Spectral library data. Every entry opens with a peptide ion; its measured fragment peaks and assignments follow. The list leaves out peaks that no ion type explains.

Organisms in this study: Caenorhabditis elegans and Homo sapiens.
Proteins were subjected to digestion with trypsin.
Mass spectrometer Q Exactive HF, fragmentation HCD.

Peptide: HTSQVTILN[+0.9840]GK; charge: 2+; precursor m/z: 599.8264
> 654.325 6 b6
> 636.311 6 b6-H2O
> 590.817 8 parent-H2O(2+)
> 432.248 12 y4
> 319.161 34 y3
> 301.150 7 y3-H2O
> 239.114 27 b2
> 229.120 8 int(LN[+0.9840])
> 204.134 44 y2
> 201.124 19 int(VT)
> 186.123 7 y2-H2O
> 173.129 36 int(VT-CO)
> 147.113 44 y1
> 130.087 69 y1-NH3
> 129.102 50 y1-H2O
> 110.072 100 imm. H
> 101.072 12 imm. Q
> 86.097 61 imm. L/I
> 84.081 33 imm. K-NH3
> 84.045 13 imm. Q-NH3
Assignment confidence: 0.99

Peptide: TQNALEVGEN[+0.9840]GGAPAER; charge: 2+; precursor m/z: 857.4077
> 1299.610 30 y13
> 1186.521 48 y12
> 1057.482 45 b10
> 958.421 100 y10
> 901.413 21 y9
> 772.356 56 y8
> 472.250 30 y4
> 415.192 28 b4
> 344.157 27 b3
> 299.173 17 int(NAL)
> 240.135 17 int(APA)
> 230.114 70 b2
> 213.087 22 b2-NH3
> 175.119 51 y1
Assignment confidence: 0.99

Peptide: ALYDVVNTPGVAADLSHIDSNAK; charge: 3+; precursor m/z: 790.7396
> 1494.758 49 y15
> 1397.704 15 y14
> 1241.612 49 y12
> 1170.577 34 y11
> 1099.541 25 y10
> 984.509 23 y9
> 871.429 30 y8
> 798.405 18 y16(2+)
> 784.396 21 y7
> 747.881 100 y15(2+)
> 647.335 13 y6
> 562.287 18 b5
> 534.255 21 y5
> 511.253 16 int(PGVAAD)
> 463.217 40 b4
> 419.225 24 y4
> 392.182 21 int(LYD)
> 378.167 34 int(YDV)
> 325.187 17 int(PGVA)
> 315.167 15 y3-NH3
> 279.098 53 int(YD)
> 254.150 32 int(PGV)
> 216.098 22 int(NT)
> 215.102 17 int(DV)
> 214.119 22 int(VN)
> 199.108 31 int(TP)
> 188.103 13 int(NT-CO)
> 187.107 13 int(DV-CO)
> 185.129 53 b2
> 181.097 32 int(TP-H2O)
> 171.113 18 int(VA)
Assignment confidence: 0.99